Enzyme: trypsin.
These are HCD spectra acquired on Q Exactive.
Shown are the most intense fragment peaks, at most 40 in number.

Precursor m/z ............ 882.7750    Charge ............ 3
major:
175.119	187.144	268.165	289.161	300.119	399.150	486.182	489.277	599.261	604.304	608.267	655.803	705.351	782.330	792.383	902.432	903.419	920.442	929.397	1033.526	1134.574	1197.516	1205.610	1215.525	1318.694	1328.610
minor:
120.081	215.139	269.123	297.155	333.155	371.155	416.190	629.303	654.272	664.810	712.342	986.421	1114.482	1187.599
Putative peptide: SPDADPAQFGQTLLATLQSTDSLNR
Est. probability: 98%
Modifications: none; Chemical formula: C112H180N32O42; Precursor error: +3.7 ppm; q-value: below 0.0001; Order not shown by the fragments: S1-D3, P6-A7, S22-L23
Explained peaks:
  120.08 imm F
  175.12 y1
  187.14 internal TL-CO
  215.14 internal TL
  289.16 y2
  297.16 internal PAQ
  300.12 b3
  333.16 internal QFG
  371.16 b4
  399.15 internal PDAD
  486.18 b5
  489.28 y4
  604.30 y5
  629.30 internal PAQFGQ
  654.27 b7
  705.35 y6
  782.33 b8
  792.38 y7
  902.43 y8-H2O
  903.42 y8-NH3
  920.44 y8
  929.40 b9
  986.42 b10
  1033.53 y9
  1114.48 b11
  1134.57 y10
  1187.60 y11-H2O
  1197.52 b12-H2O
  1205.61 y11
  1215.53 b12
  1318.69 y12
  1328.61 b13